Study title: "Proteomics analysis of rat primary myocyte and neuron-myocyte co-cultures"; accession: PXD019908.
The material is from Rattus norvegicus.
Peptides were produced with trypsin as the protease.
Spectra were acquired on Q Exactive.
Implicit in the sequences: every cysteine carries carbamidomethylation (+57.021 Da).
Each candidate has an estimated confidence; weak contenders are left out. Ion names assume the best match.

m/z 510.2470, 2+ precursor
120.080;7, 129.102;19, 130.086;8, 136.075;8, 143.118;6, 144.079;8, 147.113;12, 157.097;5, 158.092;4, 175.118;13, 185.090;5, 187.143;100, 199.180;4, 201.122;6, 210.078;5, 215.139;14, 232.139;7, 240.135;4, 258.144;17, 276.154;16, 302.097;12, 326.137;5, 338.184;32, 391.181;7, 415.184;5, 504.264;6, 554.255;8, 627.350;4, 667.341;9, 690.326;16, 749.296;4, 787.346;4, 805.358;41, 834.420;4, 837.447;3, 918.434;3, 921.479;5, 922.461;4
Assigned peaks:
- y(1), 147.11
- y(2), 276.15
- y(3), 391.18
- y(4), 504.26
- y(6), 690.33
- y(7), 805.36
- y(8), 918.43
- b(2), 215.14
- y(1)-H2O, 129.10
- y(1)-NH3, 130.09
- y(2)-H2O, 258.14
- y(7)-H2O, 787.35
- a(2), 187.14
- internal DGE, 302.10
Peptide call: TLDGELDEK
Assignment confidence: firm, 99%
Mods: none
Calculated monoisotopic mass: 1018.4819 Da
Precursor mass error: -2.4 ppm
Matched intensity: 62%
Bond coverage: 7 of 8
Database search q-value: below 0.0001
Species: Rattus norvegicus
Residues whose order the peaks leave open: G4-E5